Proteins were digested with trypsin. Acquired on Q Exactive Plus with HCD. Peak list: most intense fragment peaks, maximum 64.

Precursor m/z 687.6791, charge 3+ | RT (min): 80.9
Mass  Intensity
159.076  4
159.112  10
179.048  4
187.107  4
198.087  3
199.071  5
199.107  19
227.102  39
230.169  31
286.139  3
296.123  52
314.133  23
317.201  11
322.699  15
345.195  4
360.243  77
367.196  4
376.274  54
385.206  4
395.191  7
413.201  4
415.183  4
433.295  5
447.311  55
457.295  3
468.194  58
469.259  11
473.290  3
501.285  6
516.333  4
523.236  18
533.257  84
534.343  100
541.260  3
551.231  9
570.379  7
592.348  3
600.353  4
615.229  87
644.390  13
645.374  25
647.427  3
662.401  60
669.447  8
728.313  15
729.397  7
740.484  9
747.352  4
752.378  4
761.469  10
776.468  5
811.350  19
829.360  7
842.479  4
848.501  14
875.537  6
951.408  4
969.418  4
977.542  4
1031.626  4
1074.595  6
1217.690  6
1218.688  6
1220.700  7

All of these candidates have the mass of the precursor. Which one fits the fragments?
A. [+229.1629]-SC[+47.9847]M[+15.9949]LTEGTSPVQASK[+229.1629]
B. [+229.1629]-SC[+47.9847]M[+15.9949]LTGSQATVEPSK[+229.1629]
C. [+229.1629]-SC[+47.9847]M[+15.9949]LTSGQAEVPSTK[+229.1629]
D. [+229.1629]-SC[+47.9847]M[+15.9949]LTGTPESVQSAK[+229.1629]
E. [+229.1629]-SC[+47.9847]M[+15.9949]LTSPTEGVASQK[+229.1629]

Selected: D, [+229.1629]-SC[+47.9847]M[+15.9949]LTGTPESVQSAK[+229.1629]. The number of matched b and y ions is 10 for A, 6 for B, 6 for C, 13 for D and 8 for E.

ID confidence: 90%
Identified fragments: 159.08 -> int TG, 159.11 -> int SV-CO, 187.11 -> int SV, 199.11 -> int TP, 227.10 -> int PE, 230.17 -> whole tag, 296.12 -> int PES-H2O, 314.13 -> int PES, 317.20 -> b1, 322.70 -> y4-H2O²⁺, 376.27 -> y1, 413.20 -> int PESV, 415.18 -> int TPES, 447.31 -> y2, 468.19 -> b2, 516.33 -> y3-H2O, 534.34 -> y3, 541.26 -> int PESVQ, 551.23 -> b3-CH4SO, 615.23 -> b3, 644.39 -> y4-H2O, 645.37 -> y4-NH3, 662.40 -> y4, 728.31 -> b4, 761.47 -> y5, 811.35 -> b5-H2O, 829.36 -> b5, 848.50 -> y6, 969.42 -> b7-H2O, 977.54 -> y7, 1074.60 -> y8